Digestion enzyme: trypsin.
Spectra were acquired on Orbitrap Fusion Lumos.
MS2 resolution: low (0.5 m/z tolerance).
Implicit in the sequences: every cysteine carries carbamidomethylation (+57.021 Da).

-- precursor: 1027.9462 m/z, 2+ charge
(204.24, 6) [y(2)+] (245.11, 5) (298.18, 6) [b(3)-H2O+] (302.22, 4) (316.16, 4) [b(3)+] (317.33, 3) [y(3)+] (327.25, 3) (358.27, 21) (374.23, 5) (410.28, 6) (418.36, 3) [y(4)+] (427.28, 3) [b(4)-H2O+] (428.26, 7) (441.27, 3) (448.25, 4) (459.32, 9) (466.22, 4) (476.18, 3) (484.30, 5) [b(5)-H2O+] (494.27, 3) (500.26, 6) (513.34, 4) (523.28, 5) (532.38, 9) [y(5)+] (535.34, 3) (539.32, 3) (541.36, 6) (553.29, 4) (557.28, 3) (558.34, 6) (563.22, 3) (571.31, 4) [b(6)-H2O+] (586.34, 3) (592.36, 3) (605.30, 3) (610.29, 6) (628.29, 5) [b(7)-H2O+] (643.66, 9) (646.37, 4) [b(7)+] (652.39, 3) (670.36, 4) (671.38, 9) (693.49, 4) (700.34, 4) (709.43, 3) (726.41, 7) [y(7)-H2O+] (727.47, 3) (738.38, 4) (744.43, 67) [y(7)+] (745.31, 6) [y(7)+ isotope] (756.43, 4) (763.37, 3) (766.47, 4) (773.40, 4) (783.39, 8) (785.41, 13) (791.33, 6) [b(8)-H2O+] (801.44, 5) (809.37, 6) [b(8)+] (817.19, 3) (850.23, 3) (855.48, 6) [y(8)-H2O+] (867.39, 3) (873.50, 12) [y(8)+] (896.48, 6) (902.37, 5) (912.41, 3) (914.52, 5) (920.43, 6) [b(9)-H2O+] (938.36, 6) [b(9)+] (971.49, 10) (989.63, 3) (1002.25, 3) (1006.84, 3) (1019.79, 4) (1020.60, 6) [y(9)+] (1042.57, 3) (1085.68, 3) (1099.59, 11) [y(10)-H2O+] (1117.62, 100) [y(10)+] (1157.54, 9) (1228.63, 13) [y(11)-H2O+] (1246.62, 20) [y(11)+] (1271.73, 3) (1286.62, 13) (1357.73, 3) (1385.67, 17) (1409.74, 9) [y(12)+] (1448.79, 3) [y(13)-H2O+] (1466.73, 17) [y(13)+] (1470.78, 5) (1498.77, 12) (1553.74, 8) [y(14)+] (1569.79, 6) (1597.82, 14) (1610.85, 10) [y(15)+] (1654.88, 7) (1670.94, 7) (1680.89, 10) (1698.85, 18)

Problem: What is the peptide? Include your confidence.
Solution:
- EADEGSGYEPFEPDNTIGK: 99%

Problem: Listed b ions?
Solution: b3, b7, b8 and b9.

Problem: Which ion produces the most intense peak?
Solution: The annotation at m/z 1117.62 is y(10)+, which stands for the last 10 residues (PFEPDNTIGK), charge 1+.